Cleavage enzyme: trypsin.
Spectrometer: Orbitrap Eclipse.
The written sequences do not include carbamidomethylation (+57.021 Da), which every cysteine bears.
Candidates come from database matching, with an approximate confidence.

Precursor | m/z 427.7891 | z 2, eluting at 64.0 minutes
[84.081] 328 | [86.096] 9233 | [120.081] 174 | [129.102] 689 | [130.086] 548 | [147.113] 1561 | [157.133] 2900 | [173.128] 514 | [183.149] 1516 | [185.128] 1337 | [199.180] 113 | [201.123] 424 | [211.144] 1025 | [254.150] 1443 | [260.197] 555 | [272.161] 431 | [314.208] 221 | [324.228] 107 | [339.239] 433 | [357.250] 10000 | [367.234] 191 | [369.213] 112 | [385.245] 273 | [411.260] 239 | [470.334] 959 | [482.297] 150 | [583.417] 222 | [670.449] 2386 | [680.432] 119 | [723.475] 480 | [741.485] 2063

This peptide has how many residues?
A total of 8 residues.

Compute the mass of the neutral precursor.
The neutral mass is 853.564 Da, from (m/z − 1.00728) × 2.

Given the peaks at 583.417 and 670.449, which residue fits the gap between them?
The interval measures 87.032 and matches serine (S), residue mass 87.032.

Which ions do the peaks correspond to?
147.113 [y1], 260.197 [y2], 357.250 [y3], 470.334 [y4], 583.417 [y5], 670.449 [y6], 741.485 [y7], 185.128 [b2], 272.161 [b3], 385.245 [b4], 129.102 [y1-H2O], 130.086 [y1-NH3], 339.239 [y3-H2O], 723.475 [y7-H2O], 254.150 [b3-H2O], 367.234 [b4-H2O], 157.133 [a2], 173.128 [internal SL-CO], 183.149 [internal IP-CO], 201.123 [internal SL], 211.144 [internal IP], 314.208 [internal SLI], 324.228 [internal LIP], 411.260 [internal SLIP], 84.081 [imm K-NH3], 86.096 [imm L/I]

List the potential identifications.
IASLIPIK (99%)

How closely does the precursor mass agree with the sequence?
Theoretical m/z = 427.7891, thus error = 0.0 ppm.

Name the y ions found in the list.
y1, y2, y3, y4, y5, y6 and y7.